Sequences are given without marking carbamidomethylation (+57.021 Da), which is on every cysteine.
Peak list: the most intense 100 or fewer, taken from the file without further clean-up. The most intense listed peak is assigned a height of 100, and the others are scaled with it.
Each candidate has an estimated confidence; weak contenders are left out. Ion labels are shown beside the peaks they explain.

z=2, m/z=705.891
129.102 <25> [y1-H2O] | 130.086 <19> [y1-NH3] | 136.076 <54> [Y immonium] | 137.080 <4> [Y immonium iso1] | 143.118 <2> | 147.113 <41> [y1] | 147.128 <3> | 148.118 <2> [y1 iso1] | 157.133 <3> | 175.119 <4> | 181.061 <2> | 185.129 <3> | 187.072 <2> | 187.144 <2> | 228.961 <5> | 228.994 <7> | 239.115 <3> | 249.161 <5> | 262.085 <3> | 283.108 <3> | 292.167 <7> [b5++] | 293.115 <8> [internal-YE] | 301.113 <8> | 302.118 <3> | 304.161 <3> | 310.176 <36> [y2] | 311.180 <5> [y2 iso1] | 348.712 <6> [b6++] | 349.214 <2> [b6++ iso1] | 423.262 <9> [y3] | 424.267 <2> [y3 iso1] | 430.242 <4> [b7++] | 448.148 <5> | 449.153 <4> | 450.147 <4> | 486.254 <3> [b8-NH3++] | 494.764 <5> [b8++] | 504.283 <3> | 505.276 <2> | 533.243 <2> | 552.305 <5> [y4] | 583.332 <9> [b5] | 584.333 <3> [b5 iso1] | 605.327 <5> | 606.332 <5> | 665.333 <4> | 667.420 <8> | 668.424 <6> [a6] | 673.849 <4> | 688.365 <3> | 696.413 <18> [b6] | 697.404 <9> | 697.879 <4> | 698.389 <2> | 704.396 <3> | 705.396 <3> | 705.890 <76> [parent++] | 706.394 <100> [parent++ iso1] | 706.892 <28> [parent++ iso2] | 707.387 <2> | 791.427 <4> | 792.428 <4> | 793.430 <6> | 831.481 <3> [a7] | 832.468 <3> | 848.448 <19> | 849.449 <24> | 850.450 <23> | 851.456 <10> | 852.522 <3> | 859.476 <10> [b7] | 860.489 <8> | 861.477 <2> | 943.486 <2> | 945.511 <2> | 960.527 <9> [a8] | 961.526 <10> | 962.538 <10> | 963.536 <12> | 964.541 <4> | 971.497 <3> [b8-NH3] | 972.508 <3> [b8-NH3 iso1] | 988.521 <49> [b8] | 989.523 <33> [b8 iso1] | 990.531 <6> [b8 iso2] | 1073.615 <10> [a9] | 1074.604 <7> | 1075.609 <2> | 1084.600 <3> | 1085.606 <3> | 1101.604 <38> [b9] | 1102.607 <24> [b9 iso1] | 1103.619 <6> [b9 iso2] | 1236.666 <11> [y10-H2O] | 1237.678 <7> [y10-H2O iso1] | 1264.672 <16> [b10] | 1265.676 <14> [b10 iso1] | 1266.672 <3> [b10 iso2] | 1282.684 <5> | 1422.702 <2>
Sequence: RIGQQIYELYK
Certainty: almost certain
Modified residues: none; Chemical formula: C65H103N17O18; Matched intensity: 71%; Bonds covered: 6 of 10; Residues the ladder does not order: R1-Q5
Probable second peptide in the scan: ADNM(+15.99)IGSVTSIER/2 at m/z 704.84, with y1 175.12, b2 187.07, b3 301.11, y2 304.16, b4 448.15, y5 605.33, y6 704.40, y7 791.43, y8 848.45, y9 961.53

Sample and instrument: Sample conditions: organism: Metallosphaera javensis; material: whole cells; treatment: none (host monoculture). Digestion was done with trypsin. Fragmentation was carried out by HCD, with Orbitrap Exploris 480 as the instrument.